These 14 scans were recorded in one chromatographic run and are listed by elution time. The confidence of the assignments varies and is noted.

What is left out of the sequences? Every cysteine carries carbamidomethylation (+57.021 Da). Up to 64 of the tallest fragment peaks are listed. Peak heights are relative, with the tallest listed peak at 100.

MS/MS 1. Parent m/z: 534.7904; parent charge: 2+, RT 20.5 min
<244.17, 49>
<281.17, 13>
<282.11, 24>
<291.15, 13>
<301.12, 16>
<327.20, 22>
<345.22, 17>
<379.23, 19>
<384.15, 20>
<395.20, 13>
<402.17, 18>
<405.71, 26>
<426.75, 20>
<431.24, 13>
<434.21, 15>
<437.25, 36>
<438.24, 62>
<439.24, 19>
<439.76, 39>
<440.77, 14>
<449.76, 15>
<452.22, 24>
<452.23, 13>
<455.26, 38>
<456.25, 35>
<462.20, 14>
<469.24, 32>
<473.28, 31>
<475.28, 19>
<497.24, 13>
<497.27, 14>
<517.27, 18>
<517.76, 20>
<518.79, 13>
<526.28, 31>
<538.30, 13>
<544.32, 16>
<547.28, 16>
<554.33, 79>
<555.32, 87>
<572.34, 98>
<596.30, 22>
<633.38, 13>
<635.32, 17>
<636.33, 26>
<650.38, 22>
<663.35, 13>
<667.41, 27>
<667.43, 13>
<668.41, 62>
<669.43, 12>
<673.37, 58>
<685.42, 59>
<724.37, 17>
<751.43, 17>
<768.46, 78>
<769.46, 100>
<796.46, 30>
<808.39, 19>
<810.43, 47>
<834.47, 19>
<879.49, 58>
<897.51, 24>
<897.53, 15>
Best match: GDQT[-18.0106]IVQTPK
Estimated probability: 0.50
Other possibilities: GDQTIVQT[-18.0106]PK, 0.35
The site of the modification is ambiguous.
Ion assignments, taking the likeliest candidate:
244.17,y_2
301.12,b_3
327.20,y_3-H2O
345.22,y_3
384.15,b_4
439.76,y_8-H2O++
455.26,y_4-H2O
456.25,y_4-NH3
469.24,a_5
473.28,y_4
497.24,b_5
497.27,y_9-H2O++
526.28,precursor-NH3++
554.33,y_5-H2O
555.32,y_5-NH3
572.34,y_5
596.30,b_6
667.41,y_6-H2O
668.41,y_6-NH3
685.42,y_6
724.37,b_7
751.43,y_7-NH3
768.46,y_7
808.39,b_8-NH3
879.49,y_8-NH3

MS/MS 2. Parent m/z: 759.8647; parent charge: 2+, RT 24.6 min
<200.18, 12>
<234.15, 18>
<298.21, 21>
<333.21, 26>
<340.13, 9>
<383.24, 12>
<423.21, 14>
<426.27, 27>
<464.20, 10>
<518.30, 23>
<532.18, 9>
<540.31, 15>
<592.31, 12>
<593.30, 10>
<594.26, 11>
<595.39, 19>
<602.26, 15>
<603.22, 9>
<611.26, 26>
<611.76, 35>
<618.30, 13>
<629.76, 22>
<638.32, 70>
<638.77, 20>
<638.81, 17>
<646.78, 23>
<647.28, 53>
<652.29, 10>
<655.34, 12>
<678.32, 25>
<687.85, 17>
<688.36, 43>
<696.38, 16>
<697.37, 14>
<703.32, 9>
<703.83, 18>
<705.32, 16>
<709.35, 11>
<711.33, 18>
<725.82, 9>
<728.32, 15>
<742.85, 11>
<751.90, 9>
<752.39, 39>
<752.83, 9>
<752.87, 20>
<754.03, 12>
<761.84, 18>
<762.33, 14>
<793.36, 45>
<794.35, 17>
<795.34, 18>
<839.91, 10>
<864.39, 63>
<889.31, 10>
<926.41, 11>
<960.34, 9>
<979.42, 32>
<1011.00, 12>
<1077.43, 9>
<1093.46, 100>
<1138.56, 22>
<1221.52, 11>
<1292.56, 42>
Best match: LLAQNDADCNAVSK
Estimated probability: 0.75
Ion assignments:
234.15,y_2
298.21,b_3
333.21,y_3
426.27,b_4
518.30,y_5
540.31,b_5
602.26,y_11-H2O++
611.26,y_11++
611.76,y_11++ isotope
638.32,b_6-NH3
646.78,y_12++
655.34,b_6
678.32,y_6
703.32,y_13++
709.35,b_7-NH3
793.36,y_7
864.39,y_8
979.42,y_9
1093.46,y_10
1221.52,y_11
1292.56,y_12

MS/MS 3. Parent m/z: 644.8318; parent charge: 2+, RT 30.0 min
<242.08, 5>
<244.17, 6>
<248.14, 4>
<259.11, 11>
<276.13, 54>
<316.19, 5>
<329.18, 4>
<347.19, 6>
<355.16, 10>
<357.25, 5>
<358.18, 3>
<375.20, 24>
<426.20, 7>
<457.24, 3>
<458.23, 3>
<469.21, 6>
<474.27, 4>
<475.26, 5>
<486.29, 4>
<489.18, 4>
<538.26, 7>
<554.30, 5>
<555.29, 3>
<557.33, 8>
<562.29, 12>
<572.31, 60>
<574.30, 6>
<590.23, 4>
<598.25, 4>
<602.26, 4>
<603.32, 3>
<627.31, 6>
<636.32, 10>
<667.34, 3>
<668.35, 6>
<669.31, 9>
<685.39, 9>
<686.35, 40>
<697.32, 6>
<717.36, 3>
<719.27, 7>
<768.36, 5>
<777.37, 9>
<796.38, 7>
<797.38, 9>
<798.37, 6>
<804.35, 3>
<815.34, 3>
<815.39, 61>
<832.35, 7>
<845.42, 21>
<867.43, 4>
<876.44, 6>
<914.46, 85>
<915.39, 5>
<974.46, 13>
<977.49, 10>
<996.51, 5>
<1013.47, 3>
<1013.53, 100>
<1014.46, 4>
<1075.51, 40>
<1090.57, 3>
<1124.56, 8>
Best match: not identified

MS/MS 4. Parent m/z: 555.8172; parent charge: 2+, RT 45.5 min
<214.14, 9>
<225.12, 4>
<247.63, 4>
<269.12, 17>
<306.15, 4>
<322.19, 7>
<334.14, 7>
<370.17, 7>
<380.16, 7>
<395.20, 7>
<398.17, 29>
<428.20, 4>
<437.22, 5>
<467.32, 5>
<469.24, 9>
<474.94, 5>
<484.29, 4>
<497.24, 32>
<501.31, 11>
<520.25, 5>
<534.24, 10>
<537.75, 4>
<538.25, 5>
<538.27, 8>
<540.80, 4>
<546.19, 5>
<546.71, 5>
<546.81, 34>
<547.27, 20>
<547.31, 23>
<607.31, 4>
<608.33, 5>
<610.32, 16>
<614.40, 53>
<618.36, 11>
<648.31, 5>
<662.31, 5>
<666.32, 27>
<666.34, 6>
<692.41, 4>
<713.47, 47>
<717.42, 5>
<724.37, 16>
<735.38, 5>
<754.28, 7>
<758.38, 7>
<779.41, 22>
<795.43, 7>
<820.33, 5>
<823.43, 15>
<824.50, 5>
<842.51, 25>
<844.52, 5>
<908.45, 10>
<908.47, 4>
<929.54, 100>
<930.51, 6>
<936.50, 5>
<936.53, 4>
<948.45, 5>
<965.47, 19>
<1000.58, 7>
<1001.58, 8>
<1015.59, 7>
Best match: none found

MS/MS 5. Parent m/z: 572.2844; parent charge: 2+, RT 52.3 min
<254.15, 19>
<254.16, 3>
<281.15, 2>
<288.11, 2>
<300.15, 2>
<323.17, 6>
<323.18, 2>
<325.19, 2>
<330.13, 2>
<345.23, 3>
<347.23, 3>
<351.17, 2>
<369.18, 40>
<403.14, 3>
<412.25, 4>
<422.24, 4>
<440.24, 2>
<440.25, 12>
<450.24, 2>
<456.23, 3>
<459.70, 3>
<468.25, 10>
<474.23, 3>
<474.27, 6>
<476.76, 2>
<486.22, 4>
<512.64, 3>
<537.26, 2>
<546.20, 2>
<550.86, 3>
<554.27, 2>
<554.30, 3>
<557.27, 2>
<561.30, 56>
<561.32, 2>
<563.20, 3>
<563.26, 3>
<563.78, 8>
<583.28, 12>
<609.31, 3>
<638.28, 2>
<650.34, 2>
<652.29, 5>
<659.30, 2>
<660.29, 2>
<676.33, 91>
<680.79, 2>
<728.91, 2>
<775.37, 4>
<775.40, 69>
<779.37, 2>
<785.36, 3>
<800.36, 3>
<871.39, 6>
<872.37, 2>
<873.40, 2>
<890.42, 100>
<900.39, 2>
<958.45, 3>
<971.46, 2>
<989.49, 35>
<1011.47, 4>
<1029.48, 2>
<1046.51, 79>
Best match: PGVDVDSEAVR
Estimated probability: 0.99
Ion assignments:
254.15,b_3
281.15,y_5++
300.15,internal-EAV
345.23,y_3
351.17,b_4-H2O
369.18,b_4
440.25,a_5
450.24,b_5-H2O
468.25,b_5
474.27,y_4
561.30,y_5
583.28,b_6
652.29,b_7-H2O
659.30,y_6-NH3
676.33,y_6
775.40,y_7
873.40,y_8-NH3
890.42,y_8
989.49,y_9
1029.48,y_10-NH3
1046.51,y_10

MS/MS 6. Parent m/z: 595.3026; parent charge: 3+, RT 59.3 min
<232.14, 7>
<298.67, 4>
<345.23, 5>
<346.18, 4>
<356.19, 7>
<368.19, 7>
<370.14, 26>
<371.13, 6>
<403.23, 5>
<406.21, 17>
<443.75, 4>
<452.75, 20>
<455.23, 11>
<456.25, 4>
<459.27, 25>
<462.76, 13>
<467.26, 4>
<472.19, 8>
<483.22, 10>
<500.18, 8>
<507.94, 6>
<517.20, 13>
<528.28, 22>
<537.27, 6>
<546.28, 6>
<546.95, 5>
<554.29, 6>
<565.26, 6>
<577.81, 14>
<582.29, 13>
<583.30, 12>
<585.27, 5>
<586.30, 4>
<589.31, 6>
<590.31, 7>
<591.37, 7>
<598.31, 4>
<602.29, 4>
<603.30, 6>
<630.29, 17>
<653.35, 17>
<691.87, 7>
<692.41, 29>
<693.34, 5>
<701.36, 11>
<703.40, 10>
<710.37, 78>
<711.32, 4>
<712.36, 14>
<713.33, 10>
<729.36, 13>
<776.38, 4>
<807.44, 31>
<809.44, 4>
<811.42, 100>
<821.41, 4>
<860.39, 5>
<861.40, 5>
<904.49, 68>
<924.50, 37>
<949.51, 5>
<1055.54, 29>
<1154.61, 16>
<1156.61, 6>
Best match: FDT[-18.0106]GNIVMITGGHNLGR
Estimated probability: 0.55
Other possibilities: FD[-18.0106]TGNIVMITGGHNLGR, 0.30
The site of the modification is ambiguous.
Ion assignments, taking the likeliest candidate:
232.14,y_2
298.67,y_5++
345.23,y_3
368.19,internal-T[-18.0106]GNI
370.14,internal-DT[-18.0106]GN
406.21,y_8++
459.27,y_4
462.76,y_9++
500.18,b_5-NH3
507.94,y_15+++
517.20,b_5
528.28,y_10++
546.28,y_16+++
577.81,y_11++
602.29,a_6
630.29,b_6
653.35,y_6
693.34,y_7-NH3
701.36,a_7
710.37,y_7
729.36,b_7
811.42,y_8
860.39,b_8
861.40,b_8 isotope
924.50,y_9
1055.54,y_10
1154.61,y_11

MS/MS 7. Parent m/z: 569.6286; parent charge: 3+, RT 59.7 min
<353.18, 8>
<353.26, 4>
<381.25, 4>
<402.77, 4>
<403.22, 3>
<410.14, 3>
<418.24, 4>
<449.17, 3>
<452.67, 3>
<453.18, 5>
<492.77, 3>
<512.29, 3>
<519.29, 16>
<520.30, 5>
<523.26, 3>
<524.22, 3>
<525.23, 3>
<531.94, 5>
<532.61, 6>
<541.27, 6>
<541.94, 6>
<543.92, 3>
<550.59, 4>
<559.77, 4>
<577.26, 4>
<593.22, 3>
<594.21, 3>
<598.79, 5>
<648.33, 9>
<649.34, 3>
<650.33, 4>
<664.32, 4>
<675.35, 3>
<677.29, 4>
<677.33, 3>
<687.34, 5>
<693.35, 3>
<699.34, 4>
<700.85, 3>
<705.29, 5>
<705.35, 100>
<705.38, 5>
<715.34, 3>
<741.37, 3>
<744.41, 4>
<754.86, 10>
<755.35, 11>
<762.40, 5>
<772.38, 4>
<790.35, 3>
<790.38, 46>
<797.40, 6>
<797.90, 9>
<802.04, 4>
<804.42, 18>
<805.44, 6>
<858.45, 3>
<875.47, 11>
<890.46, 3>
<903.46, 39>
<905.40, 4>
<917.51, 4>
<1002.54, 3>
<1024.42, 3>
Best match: LLT[-18.0106]AMYDLVGETDRK
Estimated probability: 0.85
Ion assignments:
353.18,y_6++
353.26,a_4
381.25,b_4
410.14,internal-MYD
418.24,y_3
512.29,b_5
519.29,y_4
531.94,y_14+++
648.33,y_5
675.35,b_6
687.34,y_6-H2O
699.34,y_12++
705.35,y_6
772.38,b_7-H2O
790.38,b_7
797.40,y_14++
797.90,y_14++ isotope
804.42,y_7
875.47,a_8
903.46,b_8
917.51,y_8
1002.54,b_9

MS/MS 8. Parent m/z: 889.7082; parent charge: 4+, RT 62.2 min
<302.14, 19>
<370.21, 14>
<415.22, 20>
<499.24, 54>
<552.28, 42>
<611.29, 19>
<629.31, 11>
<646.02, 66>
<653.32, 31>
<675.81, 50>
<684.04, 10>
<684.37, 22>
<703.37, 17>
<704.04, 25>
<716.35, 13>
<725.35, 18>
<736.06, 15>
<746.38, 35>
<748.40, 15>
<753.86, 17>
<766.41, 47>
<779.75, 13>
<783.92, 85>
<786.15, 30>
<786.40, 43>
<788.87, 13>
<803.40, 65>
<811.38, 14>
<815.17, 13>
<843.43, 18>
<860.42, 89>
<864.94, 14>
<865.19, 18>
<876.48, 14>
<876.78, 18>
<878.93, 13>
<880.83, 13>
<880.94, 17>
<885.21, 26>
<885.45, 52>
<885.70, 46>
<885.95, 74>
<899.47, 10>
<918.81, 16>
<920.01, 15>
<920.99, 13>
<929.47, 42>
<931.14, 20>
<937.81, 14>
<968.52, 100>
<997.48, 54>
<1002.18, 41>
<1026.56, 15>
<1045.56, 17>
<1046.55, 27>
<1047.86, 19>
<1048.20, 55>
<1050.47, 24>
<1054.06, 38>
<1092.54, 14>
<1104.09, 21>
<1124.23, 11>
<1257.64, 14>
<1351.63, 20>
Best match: no peptide assigned

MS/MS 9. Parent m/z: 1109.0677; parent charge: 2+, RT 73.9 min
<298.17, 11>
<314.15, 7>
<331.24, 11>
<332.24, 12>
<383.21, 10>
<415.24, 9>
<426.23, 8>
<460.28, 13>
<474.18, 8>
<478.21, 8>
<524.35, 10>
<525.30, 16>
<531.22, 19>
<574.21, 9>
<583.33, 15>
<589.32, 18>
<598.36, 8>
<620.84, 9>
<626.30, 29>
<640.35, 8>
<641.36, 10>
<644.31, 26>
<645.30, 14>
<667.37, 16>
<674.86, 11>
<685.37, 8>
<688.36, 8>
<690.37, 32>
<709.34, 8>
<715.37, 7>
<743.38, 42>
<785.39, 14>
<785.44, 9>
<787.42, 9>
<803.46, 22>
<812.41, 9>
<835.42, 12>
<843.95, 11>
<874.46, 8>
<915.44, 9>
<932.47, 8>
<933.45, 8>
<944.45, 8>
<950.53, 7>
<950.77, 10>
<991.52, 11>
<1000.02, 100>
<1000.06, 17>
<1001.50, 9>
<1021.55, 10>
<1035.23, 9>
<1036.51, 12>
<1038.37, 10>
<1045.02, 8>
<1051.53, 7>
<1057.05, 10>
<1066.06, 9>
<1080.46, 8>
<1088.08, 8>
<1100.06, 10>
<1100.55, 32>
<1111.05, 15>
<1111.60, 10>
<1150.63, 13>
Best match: SMPNTIVTSHQAFLTEEALK
Estimated probability: 0.99
Ion assignments:
331.24,y_3
460.28,y_4
531.22,b_5
589.32,y_5
626.30,b_6-H2O
644.31,b_6
690.37,y_6
743.38,b_7
785.44,y_7-H2O
787.42,y_14++
803.46,y_7
843.95,y_15++
950.53,y_8
991.52,y_18-NH3++
1000.02,y_18++
1021.55,y_9
1057.05,y_19-NH3++
1100.06,precursor-H2O++
1100.55,precursor-NH3++

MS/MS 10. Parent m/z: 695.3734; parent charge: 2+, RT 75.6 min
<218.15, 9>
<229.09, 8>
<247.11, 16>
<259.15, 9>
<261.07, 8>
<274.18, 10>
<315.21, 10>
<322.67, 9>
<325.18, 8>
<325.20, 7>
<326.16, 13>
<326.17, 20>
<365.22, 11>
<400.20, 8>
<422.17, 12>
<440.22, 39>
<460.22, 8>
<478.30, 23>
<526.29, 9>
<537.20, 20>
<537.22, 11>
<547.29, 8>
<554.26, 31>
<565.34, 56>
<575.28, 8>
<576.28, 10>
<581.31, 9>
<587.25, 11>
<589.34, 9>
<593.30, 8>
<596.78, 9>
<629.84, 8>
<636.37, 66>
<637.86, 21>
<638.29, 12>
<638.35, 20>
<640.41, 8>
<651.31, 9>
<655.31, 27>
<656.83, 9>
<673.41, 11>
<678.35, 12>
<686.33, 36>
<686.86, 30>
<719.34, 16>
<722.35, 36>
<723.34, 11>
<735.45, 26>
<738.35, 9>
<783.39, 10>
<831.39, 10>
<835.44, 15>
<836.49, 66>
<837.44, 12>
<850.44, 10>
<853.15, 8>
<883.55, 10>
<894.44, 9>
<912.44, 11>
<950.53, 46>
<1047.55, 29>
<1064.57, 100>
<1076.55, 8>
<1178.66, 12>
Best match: DPINNTVASLFAK
Estimated probability: 0.75
Ion assignments:
218.15,y_2
229.09,internal-NN
326.17,b_3
365.22,y_3
440.22,b_4
478.30,y_4
537.22,b_5-NH3
554.26,b_5
565.34,y_5
589.34,y_11++
636.37,y_6
637.86,y_12++
638.29,b_6-NH3
655.31,b_6
686.86,precursor-NH3++
735.45,y_7
836.49,y_8
894.44,b_9-H2O
912.44,b_9
950.53,y_9
1047.55,y_10-NH3
1064.57,y_10

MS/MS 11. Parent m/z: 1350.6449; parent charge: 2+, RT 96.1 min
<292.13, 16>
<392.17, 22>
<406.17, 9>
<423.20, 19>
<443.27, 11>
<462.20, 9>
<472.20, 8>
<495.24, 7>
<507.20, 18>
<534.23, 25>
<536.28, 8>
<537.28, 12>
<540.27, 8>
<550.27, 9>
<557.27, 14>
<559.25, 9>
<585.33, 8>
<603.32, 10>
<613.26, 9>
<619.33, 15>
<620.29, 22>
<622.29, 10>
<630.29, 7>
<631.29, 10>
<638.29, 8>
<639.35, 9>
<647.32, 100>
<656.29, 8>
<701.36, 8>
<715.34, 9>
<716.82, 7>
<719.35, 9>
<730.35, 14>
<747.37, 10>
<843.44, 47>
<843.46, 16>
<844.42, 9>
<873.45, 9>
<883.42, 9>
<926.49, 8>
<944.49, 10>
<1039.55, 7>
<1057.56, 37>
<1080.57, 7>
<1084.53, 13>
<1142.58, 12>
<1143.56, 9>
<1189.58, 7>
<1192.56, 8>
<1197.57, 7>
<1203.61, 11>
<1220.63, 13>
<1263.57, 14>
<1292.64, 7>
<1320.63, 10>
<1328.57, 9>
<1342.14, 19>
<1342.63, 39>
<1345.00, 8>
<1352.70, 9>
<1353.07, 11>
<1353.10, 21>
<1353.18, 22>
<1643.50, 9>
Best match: YQNQLPVTIYPGEWFEVIEGCR at M+2
Estimated probability: 0.75
Ion assignments:
292.13,b_2
392.17,y_3
406.17,b_3
534.23,b_4
630.29,b_5-NH3
631.29,b_5-NH3 isotope
647.32,b_5
843.44,b_7
926.49,b_8-H2O
944.49,b_8
1039.55,b_9-H2O
1057.56,b_9
1203.61,b_10-NH3
1220.63,b_10

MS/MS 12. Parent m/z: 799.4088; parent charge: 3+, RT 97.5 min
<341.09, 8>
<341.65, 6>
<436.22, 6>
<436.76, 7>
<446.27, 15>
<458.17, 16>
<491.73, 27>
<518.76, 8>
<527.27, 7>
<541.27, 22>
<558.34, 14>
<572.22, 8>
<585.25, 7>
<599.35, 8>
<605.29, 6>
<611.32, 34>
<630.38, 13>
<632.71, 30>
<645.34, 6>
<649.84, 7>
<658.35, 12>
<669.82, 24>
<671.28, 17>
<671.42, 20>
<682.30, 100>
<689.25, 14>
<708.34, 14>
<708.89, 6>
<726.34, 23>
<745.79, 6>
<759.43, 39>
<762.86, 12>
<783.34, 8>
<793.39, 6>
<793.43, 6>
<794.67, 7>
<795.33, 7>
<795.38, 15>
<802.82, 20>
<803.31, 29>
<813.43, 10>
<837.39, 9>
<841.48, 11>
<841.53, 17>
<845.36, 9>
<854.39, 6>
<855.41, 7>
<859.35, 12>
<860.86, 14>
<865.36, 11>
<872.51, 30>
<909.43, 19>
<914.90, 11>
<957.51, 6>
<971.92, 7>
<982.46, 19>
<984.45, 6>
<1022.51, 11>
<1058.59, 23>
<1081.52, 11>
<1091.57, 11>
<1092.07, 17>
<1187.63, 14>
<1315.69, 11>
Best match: no confident match

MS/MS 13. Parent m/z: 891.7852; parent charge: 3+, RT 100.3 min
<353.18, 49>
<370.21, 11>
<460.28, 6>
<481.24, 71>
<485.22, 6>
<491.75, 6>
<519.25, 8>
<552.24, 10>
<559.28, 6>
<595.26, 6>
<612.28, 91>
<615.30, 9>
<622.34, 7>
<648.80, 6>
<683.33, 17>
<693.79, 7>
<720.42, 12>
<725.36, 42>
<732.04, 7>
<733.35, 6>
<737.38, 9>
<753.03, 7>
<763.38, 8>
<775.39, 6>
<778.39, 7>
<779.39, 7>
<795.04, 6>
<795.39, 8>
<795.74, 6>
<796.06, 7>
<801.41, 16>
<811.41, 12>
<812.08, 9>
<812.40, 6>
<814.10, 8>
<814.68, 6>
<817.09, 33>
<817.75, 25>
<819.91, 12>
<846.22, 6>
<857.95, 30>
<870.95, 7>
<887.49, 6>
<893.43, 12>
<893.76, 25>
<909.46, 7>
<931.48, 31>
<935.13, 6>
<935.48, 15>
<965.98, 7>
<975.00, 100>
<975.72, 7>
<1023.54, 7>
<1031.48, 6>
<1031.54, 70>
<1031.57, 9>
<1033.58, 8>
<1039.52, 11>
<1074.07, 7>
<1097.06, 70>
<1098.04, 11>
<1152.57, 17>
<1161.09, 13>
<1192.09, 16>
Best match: QIQQ[-17.0265]MISFIQQEAAEKVEEIEAK
Estimated probability: 0.25
Other possibilities: Q[-17.0265]IQQMISFIQQEAAEKVEEIEAK, 0.10; QIQ[-17.0265]QMISFIQQEAAEKVEEIEAK, 0.10
The site of the modification is ambiguous.
Ion assignments, taking the likeliest candidate:
353.18,b_3-NH3
370.21,b_3
460.28,y_4
481.24,b_4
595.26,b_5-NH3
612.28,b_5
725.36,b_6
737.38,y_13++
801.41,y_14++
812.40,b_7
857.95,y_15++
931.48,y_16++
965.98,y_17-H2O++
975.00,y_17++
1031.54,y_18++
1097.06,y_19++
1152.57,y_20++

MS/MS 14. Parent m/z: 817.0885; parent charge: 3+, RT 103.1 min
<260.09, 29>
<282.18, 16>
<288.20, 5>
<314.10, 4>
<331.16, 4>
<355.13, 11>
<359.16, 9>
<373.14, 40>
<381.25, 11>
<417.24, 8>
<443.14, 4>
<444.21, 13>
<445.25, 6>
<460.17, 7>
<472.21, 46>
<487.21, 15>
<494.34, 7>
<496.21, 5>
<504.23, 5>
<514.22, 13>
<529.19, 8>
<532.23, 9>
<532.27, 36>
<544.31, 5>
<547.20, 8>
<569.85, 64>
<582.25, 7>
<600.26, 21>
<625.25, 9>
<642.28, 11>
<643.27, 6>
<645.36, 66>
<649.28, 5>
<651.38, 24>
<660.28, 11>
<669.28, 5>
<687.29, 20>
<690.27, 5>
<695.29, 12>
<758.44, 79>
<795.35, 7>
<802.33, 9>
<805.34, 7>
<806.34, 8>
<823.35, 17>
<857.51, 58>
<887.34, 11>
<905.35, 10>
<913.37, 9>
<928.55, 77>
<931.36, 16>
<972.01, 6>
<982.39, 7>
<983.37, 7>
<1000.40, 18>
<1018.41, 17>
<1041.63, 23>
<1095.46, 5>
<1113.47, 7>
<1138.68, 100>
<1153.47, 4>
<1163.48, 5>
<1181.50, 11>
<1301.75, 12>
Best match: ASSDVQSDENLYPIAVLIDELR at M+2
Estimated probability: 0.85
Ion assignments:
282.18,internal-PIA
288.20,y_2
381.25,internal-PIAV
417.24,y_3
445.25,internal-YPIA
460.17,internal-QSDE
472.21,internal-DENL
494.34,internal-PIAVL
532.27,y_4
569.85,y_10++
645.36,y_5
651.38,y_11++
758.44,y_6
857.51,y_7
928.55,y_8
1041.63,y_9
1138.68,y_10
1301.75,y_11

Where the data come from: Material from Adineta vaga was analysed. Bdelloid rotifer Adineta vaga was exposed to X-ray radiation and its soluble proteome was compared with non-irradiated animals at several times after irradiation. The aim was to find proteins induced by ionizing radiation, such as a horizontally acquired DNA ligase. Sample conditions: material: whole animal soluble protein extract. Proteins were subjected to digestion with trypsin. Acquisition was done on timsTOF Pro.